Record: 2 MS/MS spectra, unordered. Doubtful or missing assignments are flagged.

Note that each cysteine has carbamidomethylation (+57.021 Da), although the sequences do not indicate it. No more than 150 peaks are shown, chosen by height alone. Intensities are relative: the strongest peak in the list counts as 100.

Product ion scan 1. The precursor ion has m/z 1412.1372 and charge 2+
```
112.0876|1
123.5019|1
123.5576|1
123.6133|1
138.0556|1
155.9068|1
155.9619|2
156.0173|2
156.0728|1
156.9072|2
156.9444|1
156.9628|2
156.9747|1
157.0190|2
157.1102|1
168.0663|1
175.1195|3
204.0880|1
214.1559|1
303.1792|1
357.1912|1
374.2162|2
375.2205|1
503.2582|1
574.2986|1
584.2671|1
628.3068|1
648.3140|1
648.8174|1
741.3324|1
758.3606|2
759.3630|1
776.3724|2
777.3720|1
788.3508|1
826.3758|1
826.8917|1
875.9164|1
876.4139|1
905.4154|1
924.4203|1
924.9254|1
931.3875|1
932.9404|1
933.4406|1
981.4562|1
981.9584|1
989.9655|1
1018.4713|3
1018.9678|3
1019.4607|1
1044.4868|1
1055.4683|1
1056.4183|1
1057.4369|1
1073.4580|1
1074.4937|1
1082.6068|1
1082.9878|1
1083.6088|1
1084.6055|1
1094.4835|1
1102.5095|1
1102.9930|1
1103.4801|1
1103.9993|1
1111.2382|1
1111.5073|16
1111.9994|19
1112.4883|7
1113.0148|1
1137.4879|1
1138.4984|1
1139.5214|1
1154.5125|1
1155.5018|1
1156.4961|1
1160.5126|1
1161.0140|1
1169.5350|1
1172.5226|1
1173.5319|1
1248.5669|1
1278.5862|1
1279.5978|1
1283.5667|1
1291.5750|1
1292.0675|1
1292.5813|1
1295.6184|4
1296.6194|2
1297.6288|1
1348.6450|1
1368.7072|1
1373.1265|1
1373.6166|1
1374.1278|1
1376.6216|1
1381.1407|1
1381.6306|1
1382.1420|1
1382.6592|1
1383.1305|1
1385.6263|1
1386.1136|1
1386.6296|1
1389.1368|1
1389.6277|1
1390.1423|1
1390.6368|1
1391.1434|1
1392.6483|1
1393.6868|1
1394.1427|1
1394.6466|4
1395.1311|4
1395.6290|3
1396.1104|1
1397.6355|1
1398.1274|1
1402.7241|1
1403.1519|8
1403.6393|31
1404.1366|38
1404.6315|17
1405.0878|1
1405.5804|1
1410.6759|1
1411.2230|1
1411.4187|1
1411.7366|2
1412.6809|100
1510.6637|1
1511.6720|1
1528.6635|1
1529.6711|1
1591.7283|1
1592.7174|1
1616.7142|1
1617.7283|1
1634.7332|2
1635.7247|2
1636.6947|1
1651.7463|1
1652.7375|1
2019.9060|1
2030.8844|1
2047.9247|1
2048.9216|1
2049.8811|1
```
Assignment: QISGTDGEGNNVPSGDFSREW[Oxidation]AEAQR
ID confidence: 0.40
Annotation:
175.12	y1
303.18	y2
374.22	y3
503.26	y4
574.30	y5
776.37	y6
905.42	y7
1295.62	y10
1651.75	y14
826.38	y14(2+)
875.92	y15(2+)
932.94	y16(2+)
989.97	y17(2+)
1018.47	y18(2+)
1082.99	y19(2+)
1111.51	y20(2+)
1291.58	y24(2+)
788.35	b8
1073.46	b11
1172.52	b12
1528.66	b16
2047.92	b20
157.11	y1-18
357.19	y3-17
758.36	y6-18
1044.49	y8-17
1278.59	y10-17
1392.65	y11-18
1634.73	y14-17
924.42	y16-17(2+)
981.46	y17-17(2+)
1102.51	y20-18(2+)
1102.99	y20-17(2+)
1160.51	y21-17(2+)
584.27	b6-18
1056.42	b11-17
1154.51	b12-18
1155.50	b12-17
1510.66	b16-18
2030.88	b20-17
214.16	a2
2019.91	a20
1403.64	parent-17(2+)
112.09	immonium R-17
375.22	y3 13C
759.36	y6-18 13C
777.37	y6 13C
876.41	y15(2+) 13C
924.93	y16-17(2+) 13C
933.44	y16(2+) 13C
981.96	y17-17(2+) 13C
1018.97	y18(2+) 13C
1019.46	y18(2+) 13C2
1112.00	y20(2+) 13C
1156.50	b12-17 13C
1161.01	y21-17(2+) 13C
1173.53	b12 13C
1279.60	y10-17 13C
1292.07	y24(2+) 13C
1296.62	y10 13C
1297.63	y10 13C2
1404.14	parent-17(2+) 13C
1404.63	parent-17(2+) 13C2
1511.67	b16-18 13C
1529.67	b16 13C
1635.72	y14-17 13C
1652.74	y14 13C
2048.92	b20 13C

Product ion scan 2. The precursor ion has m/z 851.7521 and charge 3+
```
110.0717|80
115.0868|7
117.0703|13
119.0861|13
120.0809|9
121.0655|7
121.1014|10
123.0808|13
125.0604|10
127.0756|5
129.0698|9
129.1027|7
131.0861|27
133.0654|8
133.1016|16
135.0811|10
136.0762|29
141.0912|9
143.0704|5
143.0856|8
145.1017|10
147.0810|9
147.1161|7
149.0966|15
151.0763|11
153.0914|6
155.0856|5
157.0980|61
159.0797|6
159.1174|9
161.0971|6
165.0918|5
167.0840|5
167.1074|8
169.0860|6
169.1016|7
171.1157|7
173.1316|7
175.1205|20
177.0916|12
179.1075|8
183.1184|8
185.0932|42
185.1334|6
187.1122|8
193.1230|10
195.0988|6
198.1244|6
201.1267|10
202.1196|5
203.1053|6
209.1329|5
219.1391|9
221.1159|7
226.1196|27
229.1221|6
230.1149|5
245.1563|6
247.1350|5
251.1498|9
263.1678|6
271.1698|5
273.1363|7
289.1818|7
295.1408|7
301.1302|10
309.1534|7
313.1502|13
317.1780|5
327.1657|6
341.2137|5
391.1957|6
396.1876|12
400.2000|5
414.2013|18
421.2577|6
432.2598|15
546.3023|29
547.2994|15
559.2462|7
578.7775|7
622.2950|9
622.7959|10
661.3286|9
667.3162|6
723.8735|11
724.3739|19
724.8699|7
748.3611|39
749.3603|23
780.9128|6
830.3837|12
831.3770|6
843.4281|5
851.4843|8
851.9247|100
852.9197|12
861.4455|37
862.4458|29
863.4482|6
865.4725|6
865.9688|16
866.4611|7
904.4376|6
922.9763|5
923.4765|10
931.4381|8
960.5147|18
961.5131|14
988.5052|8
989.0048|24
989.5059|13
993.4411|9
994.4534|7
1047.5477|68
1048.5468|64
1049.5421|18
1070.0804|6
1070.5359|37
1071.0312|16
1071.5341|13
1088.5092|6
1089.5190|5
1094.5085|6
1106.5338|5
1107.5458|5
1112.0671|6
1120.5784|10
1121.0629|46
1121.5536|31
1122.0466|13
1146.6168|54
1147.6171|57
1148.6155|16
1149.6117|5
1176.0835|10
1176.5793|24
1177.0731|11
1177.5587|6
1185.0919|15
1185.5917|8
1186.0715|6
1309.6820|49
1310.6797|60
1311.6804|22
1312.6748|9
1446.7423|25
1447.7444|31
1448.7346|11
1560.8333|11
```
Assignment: unassigned

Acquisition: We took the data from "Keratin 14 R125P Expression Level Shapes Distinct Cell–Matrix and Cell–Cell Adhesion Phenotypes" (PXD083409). The sample under study is from Homo sapiens. The sample: material: integrin adhesion complexes from keratinocytes; time: 72 h culture; extract: DTBP-crosslinked integrin adhesion complex isolation, in-gel trypsin digestion. The protein sample was treated with trypsin for digestion. Run on Q Exactive HF.